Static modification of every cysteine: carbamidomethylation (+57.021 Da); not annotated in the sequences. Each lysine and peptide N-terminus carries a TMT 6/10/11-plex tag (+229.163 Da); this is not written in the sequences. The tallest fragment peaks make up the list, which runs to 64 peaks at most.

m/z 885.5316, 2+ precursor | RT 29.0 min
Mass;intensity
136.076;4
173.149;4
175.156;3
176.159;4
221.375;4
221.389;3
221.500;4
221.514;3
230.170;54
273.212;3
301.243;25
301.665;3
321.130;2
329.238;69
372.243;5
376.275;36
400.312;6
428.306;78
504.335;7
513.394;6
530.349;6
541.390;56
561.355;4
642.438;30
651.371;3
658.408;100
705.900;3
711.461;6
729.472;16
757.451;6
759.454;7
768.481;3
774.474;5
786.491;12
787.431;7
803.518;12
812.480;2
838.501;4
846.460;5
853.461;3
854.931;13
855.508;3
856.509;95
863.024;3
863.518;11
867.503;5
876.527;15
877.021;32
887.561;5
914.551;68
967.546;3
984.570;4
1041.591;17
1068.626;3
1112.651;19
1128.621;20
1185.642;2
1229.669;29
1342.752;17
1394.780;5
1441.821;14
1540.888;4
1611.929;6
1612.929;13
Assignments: y1 (376.275); y2 (504.335); y3 (561.355); y4 (658.408); y5 (759.454); y6 (856.509); y7 (984.570); y8 (1041.591); y9 (1128.621); y10 (1229.669); y11 (1342.752); y12 (1441.821); b1 (329.238); b2 (428.306); b3 (541.390); b4 (642.438); b5 (729.472); b6 (786.491); b7 (914.551); b9 (1112.651); b12 (1394.780); y6-H2O (838.501); y7-NH3 (967.546); b5-H2O (711.461); b6-H2O (768.481); a1 (301.243); a2 (400.312); a3 (513.394); p-H2O++ (876.527); p-NH3++ (877.021); tag ion (230.170)
Top hit: VVITSGQPTPGQK (near certain)
Modified residues: only the fixed ones
Chemical formula: C73[13C]8H138N18[15N]2O23
Calculated monoisotopic mass: 1769.0453 Da
Source protein: Pyruvate kinase (pyk, A0A6P1ZEY1)

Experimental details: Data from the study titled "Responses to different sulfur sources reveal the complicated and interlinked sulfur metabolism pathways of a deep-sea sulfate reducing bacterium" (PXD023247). Origin (species): Oceanidesulfovibrio marinus. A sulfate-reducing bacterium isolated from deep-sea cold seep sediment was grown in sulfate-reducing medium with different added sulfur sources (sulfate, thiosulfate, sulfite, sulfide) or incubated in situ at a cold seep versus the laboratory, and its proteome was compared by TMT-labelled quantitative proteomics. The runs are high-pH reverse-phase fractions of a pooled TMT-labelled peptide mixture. Sample details: run type: fraction series; strain: CS1; material: cells. Cleavage enzyme: trypsin. Instrument: Q Exactive Plus (fragmentation by HCD).